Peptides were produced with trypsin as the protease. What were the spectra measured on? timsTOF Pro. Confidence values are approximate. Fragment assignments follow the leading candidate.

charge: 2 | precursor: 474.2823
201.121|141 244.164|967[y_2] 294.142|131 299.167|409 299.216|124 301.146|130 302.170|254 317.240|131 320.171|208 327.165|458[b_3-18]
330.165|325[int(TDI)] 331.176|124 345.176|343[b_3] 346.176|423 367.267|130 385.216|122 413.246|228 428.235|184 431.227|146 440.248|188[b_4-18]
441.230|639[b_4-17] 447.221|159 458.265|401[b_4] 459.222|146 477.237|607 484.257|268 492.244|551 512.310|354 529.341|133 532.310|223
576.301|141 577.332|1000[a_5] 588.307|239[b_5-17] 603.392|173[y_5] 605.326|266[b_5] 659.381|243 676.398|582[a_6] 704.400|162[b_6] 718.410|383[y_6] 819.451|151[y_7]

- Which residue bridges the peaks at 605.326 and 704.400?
  Observed 99.074, residue mass 99.068, matched to valine (V).

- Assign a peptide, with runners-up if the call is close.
  KTDIFVPK
Probability correct: 99%

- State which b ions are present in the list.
  b3, b4, b5 and b6.

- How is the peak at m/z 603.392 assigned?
  For m/z 603.392, the assignment is y_5: the last 5 residues (IFVPK), charge 1+.